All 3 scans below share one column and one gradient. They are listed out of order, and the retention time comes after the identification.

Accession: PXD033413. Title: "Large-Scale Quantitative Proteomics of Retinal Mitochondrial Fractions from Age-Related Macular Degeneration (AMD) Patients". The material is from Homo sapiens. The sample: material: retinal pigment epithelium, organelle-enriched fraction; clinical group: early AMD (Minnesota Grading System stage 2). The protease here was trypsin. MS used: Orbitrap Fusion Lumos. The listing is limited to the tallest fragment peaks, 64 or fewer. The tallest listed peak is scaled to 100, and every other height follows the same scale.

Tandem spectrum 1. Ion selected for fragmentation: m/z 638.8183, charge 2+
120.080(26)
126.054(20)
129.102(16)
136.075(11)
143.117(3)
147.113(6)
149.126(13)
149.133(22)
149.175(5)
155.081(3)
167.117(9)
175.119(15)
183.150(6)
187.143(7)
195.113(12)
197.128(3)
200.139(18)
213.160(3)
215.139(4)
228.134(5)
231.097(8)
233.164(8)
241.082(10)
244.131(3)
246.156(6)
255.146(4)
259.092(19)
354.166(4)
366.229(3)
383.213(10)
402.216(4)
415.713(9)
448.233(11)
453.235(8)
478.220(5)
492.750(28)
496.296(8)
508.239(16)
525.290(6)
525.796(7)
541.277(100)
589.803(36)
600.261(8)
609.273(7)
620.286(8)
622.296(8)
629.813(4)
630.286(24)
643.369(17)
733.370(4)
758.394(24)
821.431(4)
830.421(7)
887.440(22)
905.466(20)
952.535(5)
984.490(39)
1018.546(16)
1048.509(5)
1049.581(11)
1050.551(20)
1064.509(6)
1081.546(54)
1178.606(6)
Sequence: EELFDFLHAR
Probability correct: 99%
Annotation: 175.119 -> y1+; 246.156 -> y2+; 383.213 -> y3+; 496.296 -> y4+; 643.369 -> y5+; 758.394 -> y6+; 905.466 -> y7+; 453.235 -> y7++; 1018.546 -> y8+; 259.092 -> b2+; 241.082 -> b2-H2O+; 354.166 -> b3-H2O+; 231.097 -> a2+; 629.813 -> prec-H2O++; 120.080 -> imm(F)
tR = 102.3 min

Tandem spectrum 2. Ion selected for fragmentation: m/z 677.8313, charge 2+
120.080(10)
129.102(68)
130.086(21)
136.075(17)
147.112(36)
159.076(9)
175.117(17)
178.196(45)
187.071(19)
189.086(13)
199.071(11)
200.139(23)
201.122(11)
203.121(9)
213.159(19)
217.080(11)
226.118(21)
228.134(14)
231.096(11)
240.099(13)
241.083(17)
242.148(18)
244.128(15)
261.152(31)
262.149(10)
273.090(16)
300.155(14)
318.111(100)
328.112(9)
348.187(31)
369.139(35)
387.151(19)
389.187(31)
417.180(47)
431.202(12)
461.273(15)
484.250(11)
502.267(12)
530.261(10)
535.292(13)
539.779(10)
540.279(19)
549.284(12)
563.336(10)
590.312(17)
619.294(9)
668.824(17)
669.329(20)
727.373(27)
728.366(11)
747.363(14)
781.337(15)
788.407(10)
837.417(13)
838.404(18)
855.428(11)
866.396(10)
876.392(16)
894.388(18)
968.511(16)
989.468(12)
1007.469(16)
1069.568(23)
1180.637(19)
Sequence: EEQLQHEISNK
Probability correct: 99%
Annotation: 147.112 -> y1+; 261.152 -> y2+; 348.187 -> y3+; 461.273 -> y4+; 590.312 -> y5+; 727.373 -> y6+; 855.428 -> y7+; 968.511 -> y8+; 387.151 -> b3+; 894.388 -> b7+; 1007.469 -> b8+; 129.102 -> y1-H2O+; 130.086 -> y1-NH3+; 244.128 -> y2-NH3+; 837.417 -> y7-H2O+; 838.404 -> y7-NH3+; 539.779 -> y9-H2O++; 540.279 -> y9-NH3++; 241.083 -> b2-H2O+; 369.139 -> b3-H2O+; 876.392 -> b7-H2O+; 989.468 -> b8-H2O+; 231.096 -> a2+; 866.396 -> a7+; 668.824 -> prec-H2O++; 669.329 -> prec-NH3++
tR = 54.1 min

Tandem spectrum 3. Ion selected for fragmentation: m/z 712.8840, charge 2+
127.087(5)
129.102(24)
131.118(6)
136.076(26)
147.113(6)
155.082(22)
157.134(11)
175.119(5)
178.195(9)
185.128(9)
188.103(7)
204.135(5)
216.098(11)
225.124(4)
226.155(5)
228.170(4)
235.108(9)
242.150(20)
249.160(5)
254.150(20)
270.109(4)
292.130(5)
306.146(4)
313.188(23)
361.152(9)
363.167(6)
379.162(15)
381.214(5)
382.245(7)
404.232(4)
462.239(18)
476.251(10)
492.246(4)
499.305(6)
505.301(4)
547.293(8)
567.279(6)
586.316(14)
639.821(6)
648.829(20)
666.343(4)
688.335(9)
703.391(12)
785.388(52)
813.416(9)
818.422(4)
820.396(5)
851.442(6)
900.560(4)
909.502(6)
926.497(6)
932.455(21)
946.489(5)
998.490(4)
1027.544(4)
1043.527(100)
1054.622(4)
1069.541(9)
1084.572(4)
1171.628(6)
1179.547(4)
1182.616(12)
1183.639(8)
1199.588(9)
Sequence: PGVKPQDWISAAR
Probability correct: 99%
Annotation: 175.119 -> y1+; 703.391 -> y6+; 818.422 -> y7+; 1043.527 -> y9+; 1171.628 -> y10+; 586.316 -> y10++; 155.082 -> b2+; 254.150 -> b3+; 382.245 -> b4+; 499.305 -> y5-H2O+; 127.087 -> a2+; 226.155 -> a3+
tR = 79.3 min